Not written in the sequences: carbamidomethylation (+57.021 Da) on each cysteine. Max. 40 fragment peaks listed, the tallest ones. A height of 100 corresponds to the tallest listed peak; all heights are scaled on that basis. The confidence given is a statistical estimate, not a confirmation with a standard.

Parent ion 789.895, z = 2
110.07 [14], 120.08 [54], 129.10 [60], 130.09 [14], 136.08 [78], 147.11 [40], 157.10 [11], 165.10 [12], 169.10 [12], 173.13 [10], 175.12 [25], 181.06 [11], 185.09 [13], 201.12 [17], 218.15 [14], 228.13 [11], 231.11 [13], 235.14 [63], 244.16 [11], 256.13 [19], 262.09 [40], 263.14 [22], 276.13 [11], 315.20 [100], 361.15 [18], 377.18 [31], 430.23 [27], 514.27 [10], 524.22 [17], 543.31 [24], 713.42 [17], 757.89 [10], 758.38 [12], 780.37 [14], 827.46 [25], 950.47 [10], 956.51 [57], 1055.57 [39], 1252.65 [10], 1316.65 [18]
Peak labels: y1-H2O at 129.10 | y1-NH3 at 130.09 | immonium Y at 136.08 | y1 at 147.11 | int(PA) at 169.10 | y2-NH3 at 201.12 | y2 at 218.15 | a2 at 235.14 | int(NM[Oxidation]) at 262.09 | b2 at 263.14 | y3 at 315.20 | int(VNM[Oxidation]) at 361.15 | b3 at 377.18 | y4 at 430.23 | b4 at 524.22 | y5 at 543.31 | y7 at 713.42 | y8 at 827.46 | y9 at 956.51 | y10 at 1055.57 | y12-CH4SO at 1252.65 | y12 at 1316.65
Putative peptide: YVNM[Oxidation]VENGILDPAK (very high, 99%)
Formula: C69H111N17O23S
Explained intensity: 73%
Bonds covered: 11 of 13
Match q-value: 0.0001
Observed mass: 1577.775 Da

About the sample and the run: The enzyme used for digestion was trypsin.